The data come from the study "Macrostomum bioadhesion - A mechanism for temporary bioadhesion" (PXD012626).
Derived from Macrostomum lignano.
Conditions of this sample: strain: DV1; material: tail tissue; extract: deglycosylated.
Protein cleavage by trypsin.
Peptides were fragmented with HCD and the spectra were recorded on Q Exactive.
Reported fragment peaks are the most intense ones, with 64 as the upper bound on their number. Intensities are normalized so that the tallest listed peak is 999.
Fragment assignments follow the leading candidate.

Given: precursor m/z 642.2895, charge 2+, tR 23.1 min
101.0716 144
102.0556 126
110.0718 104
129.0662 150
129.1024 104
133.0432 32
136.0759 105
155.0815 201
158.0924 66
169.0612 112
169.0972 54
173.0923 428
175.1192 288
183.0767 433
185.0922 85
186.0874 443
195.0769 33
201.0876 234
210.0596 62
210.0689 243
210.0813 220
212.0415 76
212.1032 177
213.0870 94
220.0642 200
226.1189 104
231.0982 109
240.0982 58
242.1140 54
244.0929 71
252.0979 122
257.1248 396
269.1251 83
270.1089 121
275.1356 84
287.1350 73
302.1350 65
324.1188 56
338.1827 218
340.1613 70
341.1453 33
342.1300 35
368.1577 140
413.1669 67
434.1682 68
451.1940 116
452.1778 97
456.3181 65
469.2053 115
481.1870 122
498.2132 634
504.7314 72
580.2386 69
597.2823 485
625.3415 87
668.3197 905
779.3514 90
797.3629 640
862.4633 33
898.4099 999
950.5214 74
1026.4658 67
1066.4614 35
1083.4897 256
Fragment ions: {"y1 +R": 175.1192, "y2 +Y": 338.1827, "y3 +C[+57.0215]": 498.2132, "y4 +V": 597.2823, "y5 +A": 668.3197, "y6 +E": 797.3629, "y7 +T": 898.4099, "y8 +Q": 1026.4658, "y9 +G": 1083.4897, "b2 +EA": 201.0876, "y1-NH3": 158.0924, "y3-NH3": 481.1870, "y6-H2O": 779.3514, "y8-H2O++": 504.7314, "y9-NH3": 1066.4614, "b2-H2O": 183.0767, "b3-H2O": 240.0982, "b4-H2O": 368.1577, "b5-H2O": 469.2053, "a1": 102.0556, "a2": 173.0923, "internal-AG": 129.0662, "internal-GQ": 186.0874, "internal-TE-H2O": 213.0870, "internal-TE": 231.0982, "internal-AGQ": 257.1248, "internal-GQT-H2O": 269.1251, "internal-GQT": 287.1350, "internal-TEA": 302.1350, "imm Q": 101.0716, "imm C(cam)": 133.0432, "imm Y": 136.0759}
Ranking: {"EAGQTEAVC[+57.0215]YR": "near certain, 99%"}
Modifications: carbamidomethylation on C9
Chemical formula: C52H82N16O20S
Calculated mass: 1282.5612 Da
Precursor mass error: +2.5 ppm
Intensity explained: 72%
Cleavages seen: 9 of 10